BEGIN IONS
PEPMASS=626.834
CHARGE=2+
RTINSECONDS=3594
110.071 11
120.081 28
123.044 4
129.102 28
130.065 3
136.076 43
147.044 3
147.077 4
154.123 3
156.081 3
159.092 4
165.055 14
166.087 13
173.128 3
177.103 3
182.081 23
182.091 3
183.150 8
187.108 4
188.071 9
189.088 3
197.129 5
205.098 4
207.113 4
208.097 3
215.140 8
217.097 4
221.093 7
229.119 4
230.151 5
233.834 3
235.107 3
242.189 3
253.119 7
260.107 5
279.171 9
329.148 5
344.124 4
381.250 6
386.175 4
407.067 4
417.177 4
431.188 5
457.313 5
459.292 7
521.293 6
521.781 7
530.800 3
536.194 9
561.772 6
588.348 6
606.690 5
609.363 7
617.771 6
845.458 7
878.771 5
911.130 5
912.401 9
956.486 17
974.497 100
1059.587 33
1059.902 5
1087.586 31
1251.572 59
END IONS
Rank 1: KTKVMQEEIF (very high)
Monoisotopic mass: 1251.6533 Da
Backbone bonds with an ion: 6 of 9
Taxon: Homo sapiens
Peak labels:
| m/z | ion |
|---|---|
| 166.087 | y1 |
| 279.171 | y2 |
| 230.151 | b2 |
| 457.313 | b4 |
| 588.348 | b5 |
| 845.458 | b7 |
| 974.497 | b8 |
| 1087.586 | b9 |
| 956.486 | b8-H2O |
| 1059.587 | a9 |
| 120.081 | F immonium |

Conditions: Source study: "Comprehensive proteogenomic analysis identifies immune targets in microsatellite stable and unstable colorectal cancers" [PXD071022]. Sample: Homo sapiens. Recorded for this sample: material: primary tumor tissue (colon); clinical group: colorectal adenocarcinoma; extract: HLA class I peptides (W6/32 immunoprecipitation). Note that the peptides were measured with no protease digestion. Source instrument: Orbitrap Ascend.